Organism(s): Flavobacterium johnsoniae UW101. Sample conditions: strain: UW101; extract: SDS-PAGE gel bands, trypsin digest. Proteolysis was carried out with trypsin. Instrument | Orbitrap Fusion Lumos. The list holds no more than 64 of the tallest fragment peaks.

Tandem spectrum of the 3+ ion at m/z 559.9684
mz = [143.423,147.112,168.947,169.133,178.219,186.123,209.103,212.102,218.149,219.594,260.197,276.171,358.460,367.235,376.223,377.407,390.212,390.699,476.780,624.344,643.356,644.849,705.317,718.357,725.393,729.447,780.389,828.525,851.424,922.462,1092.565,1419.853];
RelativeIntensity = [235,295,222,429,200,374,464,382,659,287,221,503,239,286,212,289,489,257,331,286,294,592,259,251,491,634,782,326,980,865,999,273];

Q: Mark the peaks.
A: 147.112 = y1, 218.149 = y2, 780.389 = y7, 390.699 = y7^2, 851.424 = y8, 922.462 = y9, 1092.565 = y11, 644.849 = y13^2, 276.171 = b2, 390.212 = b3, 643.356 = b6, 212.102 = internal NP, 367.235 = internal PVGL

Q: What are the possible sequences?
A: FKNPVGLAAGFDKDAK
Confidence: confident

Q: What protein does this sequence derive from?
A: Dihydroorotate dehydrogenase (quinone) (pyrD, A5FHT2), residues 59 to 74.

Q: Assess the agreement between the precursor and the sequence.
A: Referenced to the computed m/z of 559.9701, the error is -3.1 ppm.